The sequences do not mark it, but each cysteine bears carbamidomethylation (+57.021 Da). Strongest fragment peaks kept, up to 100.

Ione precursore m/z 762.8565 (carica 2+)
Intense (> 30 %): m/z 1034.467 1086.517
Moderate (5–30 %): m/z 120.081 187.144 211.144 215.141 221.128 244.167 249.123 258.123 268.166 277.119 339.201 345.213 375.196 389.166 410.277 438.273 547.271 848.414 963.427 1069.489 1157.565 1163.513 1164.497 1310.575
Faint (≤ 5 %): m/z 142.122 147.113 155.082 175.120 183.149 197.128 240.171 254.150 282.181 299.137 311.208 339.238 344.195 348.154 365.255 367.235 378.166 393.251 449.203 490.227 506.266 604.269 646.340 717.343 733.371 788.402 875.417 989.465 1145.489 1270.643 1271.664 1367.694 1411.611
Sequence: ITFEADDSVSDTPK
ID confidence: 99%
PTMs: none
Explained intensity: 38%
Protein match: Uncharacterized protein LOC113502899 isoform X1 (LOC113502899, A0A7E5WI57)
Taxon: Trichoplusia ni
Residues the ladder does not order: S10-D11
Interpreted peaks: 120.081 = immonium F | 147.113 = y1 | 187.144 = a2 | 197.128 = b2-H2O | 215.141 = b2 | 244.167 = y2 | 344.195 = b3-H2O | 345.213 = y3 | 348.154 = int. FEA | 378.166 = int. TFE | 389.166 = int. DSVS | 449.203 = int. TFEA | 547.271 = y5 | 646.340 = y6 | 733.371 = y7 | 963.427 = y9 | 1034.467 = y10 | 1145.489 = y11-H2O | 1163.513 = y11 | 1310.575 = y12 | 1411.611 = y13

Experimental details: The study's record names Spodoptera frugiperda and Trichoplusia ni. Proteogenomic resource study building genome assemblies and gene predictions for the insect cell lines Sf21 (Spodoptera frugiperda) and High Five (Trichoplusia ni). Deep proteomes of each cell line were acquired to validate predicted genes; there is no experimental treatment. Sample details: strain: High Five; material: cells; extract: tryptic peptides, high pH reversed-phase prefractionated; method: MaxQuant Andromeda peak list, HCD FTMS. Digestion of the proteins employed trypsin. Fragment m/z values are singly charged equivalents where a charge could be assigned, and as recorded otherwise.